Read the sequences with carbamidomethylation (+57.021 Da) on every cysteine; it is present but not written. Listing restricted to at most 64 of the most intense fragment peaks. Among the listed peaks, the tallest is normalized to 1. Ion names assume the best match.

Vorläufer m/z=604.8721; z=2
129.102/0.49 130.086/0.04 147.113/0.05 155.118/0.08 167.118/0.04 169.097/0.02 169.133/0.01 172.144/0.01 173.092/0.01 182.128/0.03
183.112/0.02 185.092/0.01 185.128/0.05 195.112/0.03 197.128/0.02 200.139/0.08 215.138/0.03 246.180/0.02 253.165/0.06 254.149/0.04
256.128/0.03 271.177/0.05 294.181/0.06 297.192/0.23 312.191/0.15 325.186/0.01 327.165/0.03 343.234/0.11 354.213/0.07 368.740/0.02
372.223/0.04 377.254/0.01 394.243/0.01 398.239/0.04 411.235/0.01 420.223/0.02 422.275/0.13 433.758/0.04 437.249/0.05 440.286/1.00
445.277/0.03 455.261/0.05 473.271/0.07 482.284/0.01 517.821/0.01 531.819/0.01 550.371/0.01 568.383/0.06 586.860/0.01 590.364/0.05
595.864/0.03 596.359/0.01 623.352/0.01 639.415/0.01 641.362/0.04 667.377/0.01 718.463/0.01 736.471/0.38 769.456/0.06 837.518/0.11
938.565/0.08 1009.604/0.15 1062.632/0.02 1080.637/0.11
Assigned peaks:
ion	m/z
y1	147.113
y2	246.180
y3	343.234
y8	837.518
y9	938.565
y10	1009.604
y11	1080.637
b2	200.139
b3	271.177
b4	372.223
b9²⁺	433.758
b10²⁺	482.284
b11	1062.632
b11²⁺	531.819
y1-H2O	129.102
y1-NH3	130.086
b2-H2O	182.128
b2-NH3	183.112
b3-H2O	253.165
b3-NH3	254.149
b4-H2O	354.213
a2	172.144
p-H2O²⁺	595.864
p-NH3²⁺	596.359
int. PAK	297.192
int. PPAK	394.243
int. PAKT	398.239
Rank 1: KAATPPAKTPVK (low, 50%); alternatively KAAPTPAKTPVK (very low, 20%)
These differ by one swap of neighbours.
Measured neutral mass: 1207.730 Da

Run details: Proteins were proteolysed with trypsin. Spectra were acquired on Orbitrap Fusion.